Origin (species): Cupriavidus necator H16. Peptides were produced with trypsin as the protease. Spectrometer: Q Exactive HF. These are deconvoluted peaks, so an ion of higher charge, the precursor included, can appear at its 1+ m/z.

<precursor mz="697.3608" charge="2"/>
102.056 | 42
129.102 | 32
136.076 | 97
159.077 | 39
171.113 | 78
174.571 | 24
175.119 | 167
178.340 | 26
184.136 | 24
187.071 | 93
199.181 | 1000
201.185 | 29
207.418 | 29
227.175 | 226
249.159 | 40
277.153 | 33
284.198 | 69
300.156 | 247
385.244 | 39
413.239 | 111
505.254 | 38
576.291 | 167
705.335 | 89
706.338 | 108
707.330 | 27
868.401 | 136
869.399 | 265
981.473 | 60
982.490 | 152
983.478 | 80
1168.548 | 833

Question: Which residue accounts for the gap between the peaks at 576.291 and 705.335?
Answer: With a residue mass of 129.043, glutamate (E) matches the gap of 129.044.

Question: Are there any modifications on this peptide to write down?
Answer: Yes, specifically carbamidomethylation on C9.

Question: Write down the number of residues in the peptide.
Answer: Peptide length = 12 residues.

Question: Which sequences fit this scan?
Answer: LIGELYEAC[+57.0215]AVR (99%)

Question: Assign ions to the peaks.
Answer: 102.056 Imm-E, 136.076 Imm-Y, 159.077 internal GE-28, 171.113 internal IG, 175.119 y1, 187.071 internal GE, 199.181 a2, 227.175 b2, 249.159 internal LY-28, 277.153 internal LY, 284.198 b3, 300.156 internal IGE, 385.244 a4, 413.239 b4, 505.254 y4, 576.291 y5, 705.335 y6, 868.401 y7, 981.473 y8

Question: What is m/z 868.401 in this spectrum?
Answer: mz=868.401; ion=y7; description=the last 7 residues (YEACAVR), charge 1+

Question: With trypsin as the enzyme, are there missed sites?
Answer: The peptide contains none.

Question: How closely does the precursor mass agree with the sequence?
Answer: Theory gives m/z 697.3608; the error is then -0.1 ppm.